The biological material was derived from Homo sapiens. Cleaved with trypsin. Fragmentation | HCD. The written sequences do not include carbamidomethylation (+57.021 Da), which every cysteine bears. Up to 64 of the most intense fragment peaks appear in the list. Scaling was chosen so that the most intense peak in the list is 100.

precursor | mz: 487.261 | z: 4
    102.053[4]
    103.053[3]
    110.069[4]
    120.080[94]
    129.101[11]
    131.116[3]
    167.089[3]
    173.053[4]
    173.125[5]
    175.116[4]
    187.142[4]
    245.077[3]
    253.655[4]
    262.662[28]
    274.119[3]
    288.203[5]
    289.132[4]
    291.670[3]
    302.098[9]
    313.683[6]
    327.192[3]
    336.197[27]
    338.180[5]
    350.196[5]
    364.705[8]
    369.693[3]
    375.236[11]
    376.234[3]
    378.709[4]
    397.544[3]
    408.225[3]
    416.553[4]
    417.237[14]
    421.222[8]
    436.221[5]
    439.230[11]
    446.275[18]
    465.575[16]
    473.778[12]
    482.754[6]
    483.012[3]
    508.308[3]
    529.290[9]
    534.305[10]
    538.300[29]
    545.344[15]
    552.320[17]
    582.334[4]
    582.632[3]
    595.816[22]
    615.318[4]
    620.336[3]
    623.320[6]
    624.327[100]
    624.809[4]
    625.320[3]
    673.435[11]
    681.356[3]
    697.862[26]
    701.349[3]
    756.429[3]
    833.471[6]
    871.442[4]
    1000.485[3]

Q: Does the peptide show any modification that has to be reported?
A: No.

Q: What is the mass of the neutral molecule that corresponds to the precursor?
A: The expression (m/z − 1.00728) × 4 evaluates to 1945.015 Da.

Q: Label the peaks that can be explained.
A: 624.327 [y11 2+], 120.080 [F immonium], 538.300 [y9 2+], 697.862 [y12 2+], 595.816 [y10 2+], 446.275 [y4], 552.320 [b5], 465.575 [y12 3+], 545.344 [y5], 417.237 [y7 2+], 473.778 [y8 2+], 439.230 [b4], 673.435 [y6], 375.236 [y3], 534.305 [b5-H2O], 302.098 [int(GDE)], 529.290 [y9-H2O 2+], 421.222 [b4-H2O], 482.754 [prec-H2O 4+], 833.471 [y7], 350.196 [b6 2+], 288.203 [y2], 436.221 [b8 2+], 338.180 [b3], 110.069 [H immonium], 175.116 [y1], 378.709 [b7 2+], 871.442 [b8], 289.132 [int(CK)], 615.318 [y11-H2O 2+], 416.553 [y11 3+], 245.077 [int(DE)], 1000.485 [b9], 582.632 [y15 3+], 483.012 [prec-NH3 4+], 701.349 [b12 2+], 397.544 [y10 3+], 620.336 [y16 3+]

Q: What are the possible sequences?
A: SLHTLFGDELCKVASLR
Estimated confidence: confident, 99%